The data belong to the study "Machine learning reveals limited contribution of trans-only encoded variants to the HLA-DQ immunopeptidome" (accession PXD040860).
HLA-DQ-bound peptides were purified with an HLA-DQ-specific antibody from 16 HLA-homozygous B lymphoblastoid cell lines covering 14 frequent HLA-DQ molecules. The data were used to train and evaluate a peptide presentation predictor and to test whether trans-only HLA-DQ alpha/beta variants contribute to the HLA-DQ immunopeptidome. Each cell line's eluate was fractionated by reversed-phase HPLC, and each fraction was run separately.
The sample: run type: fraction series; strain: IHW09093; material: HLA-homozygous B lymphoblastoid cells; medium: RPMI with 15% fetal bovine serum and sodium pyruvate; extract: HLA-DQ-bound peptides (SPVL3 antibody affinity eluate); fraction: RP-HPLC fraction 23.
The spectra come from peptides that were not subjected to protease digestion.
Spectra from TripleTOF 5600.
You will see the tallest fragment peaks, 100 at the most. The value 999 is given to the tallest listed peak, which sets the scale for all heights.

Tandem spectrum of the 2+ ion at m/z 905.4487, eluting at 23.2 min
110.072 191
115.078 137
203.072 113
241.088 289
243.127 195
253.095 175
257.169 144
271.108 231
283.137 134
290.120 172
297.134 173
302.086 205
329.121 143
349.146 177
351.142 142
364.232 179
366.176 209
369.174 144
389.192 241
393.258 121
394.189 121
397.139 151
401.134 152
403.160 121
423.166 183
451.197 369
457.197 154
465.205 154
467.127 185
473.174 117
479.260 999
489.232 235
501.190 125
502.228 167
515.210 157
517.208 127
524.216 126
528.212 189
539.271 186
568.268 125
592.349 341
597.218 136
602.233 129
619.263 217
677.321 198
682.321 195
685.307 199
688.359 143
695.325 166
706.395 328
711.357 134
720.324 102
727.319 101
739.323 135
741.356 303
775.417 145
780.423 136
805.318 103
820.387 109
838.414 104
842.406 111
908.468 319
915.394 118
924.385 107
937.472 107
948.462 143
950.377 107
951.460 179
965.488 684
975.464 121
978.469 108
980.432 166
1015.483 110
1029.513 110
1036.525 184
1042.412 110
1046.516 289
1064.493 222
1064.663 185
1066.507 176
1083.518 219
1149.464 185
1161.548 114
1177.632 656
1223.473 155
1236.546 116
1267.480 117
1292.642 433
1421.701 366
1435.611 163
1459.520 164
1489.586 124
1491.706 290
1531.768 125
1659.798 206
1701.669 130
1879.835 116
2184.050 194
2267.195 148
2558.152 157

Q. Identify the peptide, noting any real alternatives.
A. ILHDINSDGVLDEQEL [99%]

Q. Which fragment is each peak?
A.
479.26	b4
965.49	b9
1177.63	b11
1292.64	b12
1421.70	b13
592.35	b5
706.40	b6
908.47	b8
1046.52	b10-H2O
110.07	immonium H
364.23	b3
775.42	b7-H2O
948.46	b9-NH3
711.36	b13++
1531.77	b14-H2O

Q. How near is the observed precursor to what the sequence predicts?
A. m/z (calc) = 905.4469; error = +2.0 ppm.

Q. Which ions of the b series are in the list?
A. b3, b4, b5, b6, b8, b9, b11, b12 and b13.

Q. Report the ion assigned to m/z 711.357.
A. The ion b13++ accounts for m/z 711.357: the first 13 residues (ILHDINSDGVLDE), charge 2+.